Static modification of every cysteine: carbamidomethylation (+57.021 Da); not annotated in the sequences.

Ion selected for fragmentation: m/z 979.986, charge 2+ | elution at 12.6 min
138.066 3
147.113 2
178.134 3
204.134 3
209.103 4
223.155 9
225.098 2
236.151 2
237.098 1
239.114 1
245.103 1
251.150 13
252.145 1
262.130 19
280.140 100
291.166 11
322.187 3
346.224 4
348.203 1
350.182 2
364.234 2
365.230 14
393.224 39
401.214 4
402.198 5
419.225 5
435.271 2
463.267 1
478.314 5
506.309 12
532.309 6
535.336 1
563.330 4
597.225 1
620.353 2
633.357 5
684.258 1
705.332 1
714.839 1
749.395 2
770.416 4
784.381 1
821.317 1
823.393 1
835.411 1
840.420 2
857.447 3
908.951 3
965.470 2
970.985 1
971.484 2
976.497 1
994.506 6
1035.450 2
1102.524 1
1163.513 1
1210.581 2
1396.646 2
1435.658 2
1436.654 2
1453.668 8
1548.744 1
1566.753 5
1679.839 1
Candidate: AAHLLGGETDHSHTLQSGK
Confidence: 99%
Modified residues: none
Formula: C82H131N27O29
Theoretical neutral mass: 1957.9606 Da
Intensity explained: 91%
Bonds covered: 16 of 18
Observed mass: 1957.957 Da
Stretches of unproven order: T9-D10
Interpreted peaks:
138.066 3 none
147.113 2 y1
178.134 3 none
204.134 3 y2
209.103 4 int AH
223.155 9 int HL-CO
225.098 2 int HS
236.151 2 none
237.098 1 none
239.114 1 int HT
245.103 1 none
251.150 13 int HL
252.145 1 a3
262.130 19 b3-H2O
280.140 100 b3
291.166 11 y3
322.187 3 int AHL
346.224 4 none
348.203 1 none
350.182 2 none
364.234 2 int HLL
365.230 14 a4
393.224 39 b4
401.214 4 y4-H2O
402.198 5 y4-NH3
419.225 5 y4
435.271 2 int AHLL
463.267 1 none
478.314 5 a5
506.309 12 b5
532.309 6 y5
535.336 1 a6
563.330 4 b6
597.225 1 none
620.353 2 b7
633.357 5 y6
684.258 1 none
705.332 1 b14-H2O++
714.839 1 none
749.395 2 b8
770.416 4 y7
784.381 1 none
821.317 1 none
823.393 1 none
835.411 1 none
840.420 2 y16++
857.447 3 y8
908.951 3 y17++
965.470 2 b10
970.985 1 precursor-H2O++
971.484 2 precursor-NH3++
976.497 1 y9-H2O
994.506 6 y9
1035.450 2 none
1102.524 1 b11
1163.513 1 none
1210.581 2 y11
1396.646 2 y13
1435.658 2 y14-H2O
1436.654 2 y14-H2O isotope
1453.668 8 y14
1548.744 1 y15-H2O
1566.753 5 y15
1679.839 1 y16

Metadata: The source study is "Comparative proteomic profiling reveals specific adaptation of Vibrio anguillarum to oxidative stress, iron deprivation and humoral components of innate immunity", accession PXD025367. Sample conditions: organism: Vibrio anguillarum. Proteins were cut into peptides with trypsin. The peptide ions were fragmented by HCD; the mass spectrometer was Q Exactive.